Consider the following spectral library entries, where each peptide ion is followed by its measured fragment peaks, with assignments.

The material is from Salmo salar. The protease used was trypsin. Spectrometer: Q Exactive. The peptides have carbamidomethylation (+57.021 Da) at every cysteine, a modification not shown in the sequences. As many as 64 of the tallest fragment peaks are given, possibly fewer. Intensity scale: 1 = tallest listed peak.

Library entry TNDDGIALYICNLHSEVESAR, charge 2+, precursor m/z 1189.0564
168.066 → 0.081
175.119 → 0.179 <y1>
204.087 → 0.172
210.025 → 0.227
216.097 → 0.057 <b2>
251.151 → 0.074 <LH internal>
274.091 → 0.071
288.084 → 0.056 <DDG internal>
316.105 → 0.056
333.188 → 0.230 <y3>
348.192 → 0.089 <ALY internal>
366.139 → 0.054
402.124 → 0.066 <NDDG internal>
446.151 → 0.061 <b4>
462.227 → 0.250 <y4>
486.145 → 0.055 <b5-NH3>
503.172 → 0.194 <b5>
514.216 → 0.059
561.299 → 0.178 <y5>
571.237 → 0.082
588.263 → 0.193
642.270 → 0.073
652.259 → 0.159
662.269 → 0.209
669.279 → 0.092 <b7-H2O>
687.288 → 0.083 <b7>
690.341 → 0.159 <y6>
755.372 → 0.070
777.375 → 0.569 <y7>
783.362 → 0.060
789.371 → 0.067 <y13^2>
801.376 → 0.057
846.433 → 0.055
881.431 → 0.167 <y15^2>
896.439 → 0.063
914.438 → 0.627 <y8>
953.432 → 0.093
966.475 → 0.069
1027.518 → 0.164 <y9>
1041.278 → 0.059
1141.557 → 0.296 <y10>
1236.580 → 0.065
1270.634 → 0.089
1284.560 → 0.073 <y11-NH3>
1301.594 → 0.929 <y11>
1414.675 → 0.826 <y12>
1577.736 → 1.000 <y13>
1597.618 → 0.055
1650.697 → 0.064
1690.819 → 0.454 <y14>
1744.864 → 0.059
1761.846 → 0.544 <y15>
1905.828 → 0.072
Certainty: 0.99